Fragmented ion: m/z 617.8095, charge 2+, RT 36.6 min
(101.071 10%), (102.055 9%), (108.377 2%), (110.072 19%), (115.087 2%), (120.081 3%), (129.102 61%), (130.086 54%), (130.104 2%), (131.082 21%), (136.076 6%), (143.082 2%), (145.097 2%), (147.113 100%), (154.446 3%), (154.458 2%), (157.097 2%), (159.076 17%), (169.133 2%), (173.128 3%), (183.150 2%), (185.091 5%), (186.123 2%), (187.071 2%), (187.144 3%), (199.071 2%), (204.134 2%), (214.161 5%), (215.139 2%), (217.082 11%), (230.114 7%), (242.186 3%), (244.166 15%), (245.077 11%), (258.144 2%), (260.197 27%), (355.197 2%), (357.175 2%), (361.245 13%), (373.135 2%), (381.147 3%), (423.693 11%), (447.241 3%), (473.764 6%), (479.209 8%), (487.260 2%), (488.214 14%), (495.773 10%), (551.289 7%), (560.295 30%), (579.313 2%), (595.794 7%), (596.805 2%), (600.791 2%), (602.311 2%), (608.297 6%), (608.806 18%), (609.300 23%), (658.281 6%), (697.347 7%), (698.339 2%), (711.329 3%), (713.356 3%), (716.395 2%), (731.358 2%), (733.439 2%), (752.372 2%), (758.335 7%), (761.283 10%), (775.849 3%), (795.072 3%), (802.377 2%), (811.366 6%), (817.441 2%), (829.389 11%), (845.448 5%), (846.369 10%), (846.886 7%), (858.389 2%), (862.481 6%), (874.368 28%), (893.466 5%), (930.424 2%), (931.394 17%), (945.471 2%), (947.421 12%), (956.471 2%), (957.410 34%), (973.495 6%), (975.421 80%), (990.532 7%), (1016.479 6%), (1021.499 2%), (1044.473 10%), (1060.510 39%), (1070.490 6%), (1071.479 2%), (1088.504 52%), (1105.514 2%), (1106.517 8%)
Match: DEQERCITIK - firm, 99%
Molecular formula: C50H87N15O19S
Explained intensity: 69%
Backbone bonds with an ion: 9 of 9
Organism: Mus musculus
Interpreted peaks:
* 147.113 = y1
* 260.197 = y2
* 361.245 = y3
* 733.439 = y6
* 862.481 = y7
* 990.532 = y8
* 495.773 = y8²⁺
* 560.295 = y9²⁺
* 245.077 = b2
* 373.135 = b3
* 658.281 = b5
* 761.283 = b6
* 381.147 = b6²⁺
* 874.368 = b7
* 975.421 = b8
* 488.214 = b8²⁺
* 1088.504 = b9
* 129.102 = y1-H2O
* 130.086 = y1-NH3
* 242.186 = y2-H2O
* 845.448 = y7-NH3
* 487.260 = y8-NH3²⁺
* 551.289 = y9-H2O²⁺
* 957.410 = b8-H2O
* 479.209 = b8-H2O²⁺
* 1070.490 = b9-H2O
* 1071.479 = b9-NH3
* 217.082 = a2
* 947.421 = a8
* 1060.510 = a9
* 608.806 = precursor-H2O²⁺
* 609.300 = precursor-NH3²⁺
* 187.144 = int(IT-CO)
* 215.139 = int(IT)
* 101.071 = imm Q
* 102.055 = imm E
* 130.104 = y1-H2O iso1

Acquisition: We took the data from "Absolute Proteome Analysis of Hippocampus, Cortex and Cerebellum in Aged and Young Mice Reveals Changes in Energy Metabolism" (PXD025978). The biological source of the sample is Mus musculus. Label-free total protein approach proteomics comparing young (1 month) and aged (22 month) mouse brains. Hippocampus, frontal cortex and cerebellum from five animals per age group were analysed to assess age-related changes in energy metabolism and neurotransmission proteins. Experimental condition: strain: C57BL/10J; extract: SDS lysate, MED FASP LysC and trypsin digest. The peptides come from proteins digested with trypsin. Recorded with HCD fragmentation (instrument: Q Exactive HF).